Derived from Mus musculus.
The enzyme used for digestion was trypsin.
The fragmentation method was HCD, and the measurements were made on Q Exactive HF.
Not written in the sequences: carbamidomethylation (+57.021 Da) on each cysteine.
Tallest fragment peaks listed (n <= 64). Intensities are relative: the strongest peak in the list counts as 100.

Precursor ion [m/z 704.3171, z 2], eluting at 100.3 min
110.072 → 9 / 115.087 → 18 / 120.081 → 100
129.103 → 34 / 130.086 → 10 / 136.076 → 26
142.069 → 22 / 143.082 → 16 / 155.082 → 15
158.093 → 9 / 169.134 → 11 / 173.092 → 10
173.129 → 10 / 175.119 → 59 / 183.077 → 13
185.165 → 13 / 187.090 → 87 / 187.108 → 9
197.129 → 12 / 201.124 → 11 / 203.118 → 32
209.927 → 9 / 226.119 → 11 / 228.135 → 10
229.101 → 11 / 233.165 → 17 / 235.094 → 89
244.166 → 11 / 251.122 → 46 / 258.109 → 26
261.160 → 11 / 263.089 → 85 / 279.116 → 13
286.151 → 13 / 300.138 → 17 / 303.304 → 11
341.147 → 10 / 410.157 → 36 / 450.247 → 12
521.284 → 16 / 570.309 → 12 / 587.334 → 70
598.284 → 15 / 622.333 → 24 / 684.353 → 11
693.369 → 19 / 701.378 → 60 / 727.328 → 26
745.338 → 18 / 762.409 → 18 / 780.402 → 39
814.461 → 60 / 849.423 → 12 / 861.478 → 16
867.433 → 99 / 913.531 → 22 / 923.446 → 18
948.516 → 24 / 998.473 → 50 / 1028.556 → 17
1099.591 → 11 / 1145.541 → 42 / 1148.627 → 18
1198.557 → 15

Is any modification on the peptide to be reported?
No modifications to list.

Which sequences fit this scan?
MMFMSSATAFQR
Confidence: 0.99
Other contenders: nothing close

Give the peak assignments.
175.119 [y1 +R], 450.247 [y3 +FQ], 521.284 [y4 +A], 622.333 [y5 +T], 693.369 [y6 +A], 780.402 [y7 +S], 867.433 [y8 +S], 998.473 [y9 +M], 1145.541 [y10 +F], 263.089 [b2 +MM], 410.157 [b3 +F], 158.093 [y1-NH3], 286.151 [y2-NH3], 849.423 [y8-H2O], 235.094 [a2], 155.082 [int AT-H2O], 173.092 [int AT], 251.122 [int MF-CO], 279.116 [int MF], 120.081 [Imm-F]
Another precursor seems to contribute: EAGTKEEPVAADVINPMALR, charge 3, m/z 704.37; its peaks: 258.109 [b3], 587.334 [y5], 701.378 [y6], 745.338 [b7], 814.461 [y7], 913.531 [y8], 1028.556 [y9], 1099.591 [y10], 1198.557 [b12]